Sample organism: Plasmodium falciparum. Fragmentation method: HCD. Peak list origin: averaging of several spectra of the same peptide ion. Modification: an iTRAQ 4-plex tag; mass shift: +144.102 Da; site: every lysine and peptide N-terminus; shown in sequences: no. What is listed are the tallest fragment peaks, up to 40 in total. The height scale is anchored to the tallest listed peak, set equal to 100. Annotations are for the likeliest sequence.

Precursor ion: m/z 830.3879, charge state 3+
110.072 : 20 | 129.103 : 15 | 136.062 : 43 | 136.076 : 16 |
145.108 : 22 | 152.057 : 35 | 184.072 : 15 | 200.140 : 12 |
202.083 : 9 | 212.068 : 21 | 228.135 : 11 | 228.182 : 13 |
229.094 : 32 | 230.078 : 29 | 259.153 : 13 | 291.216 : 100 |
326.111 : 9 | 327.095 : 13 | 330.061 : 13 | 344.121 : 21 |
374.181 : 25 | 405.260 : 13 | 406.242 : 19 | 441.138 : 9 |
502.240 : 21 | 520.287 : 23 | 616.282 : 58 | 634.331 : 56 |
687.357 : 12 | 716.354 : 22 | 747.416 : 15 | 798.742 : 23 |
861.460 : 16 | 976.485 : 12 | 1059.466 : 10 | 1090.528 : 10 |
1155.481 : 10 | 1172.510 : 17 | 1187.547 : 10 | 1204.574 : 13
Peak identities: 291.216 y1 +K | 406.242 y2 +D | 520.287 y3 +N | 634.331 y4 +N | 747.416 y5 +I | 861.460 y6 +N | 976.485 y7 +D | 1090.528 y8 +N | 1204.574 y9 +N | 716.354 y11++ +NI | 259.153 b1 +N | 374.181 b2 +D | 502.240 b3 +Q | 616.282 b4 +N | 1172.510 b9 | 1187.547 y9-NH3 | 1155.481 b9-NH3 | 200.140 internal NI-CO | 202.083 internal ND-CO | 228.135 internal NI | 229.094 internal NN | 230.078 internal ND | 344.121 internal NND | 145.108 tag ion
Top candidate: NDQNVNNDNINNDNINNDK
Confidence in the match: very strong, 99%
Alternatives: n/a
Modified residues: only the fixed ones
Chemical formula: C92[13C]6H157N33[15N]2O41
Intensity explained: 67%
Order taken from the database: V5-D8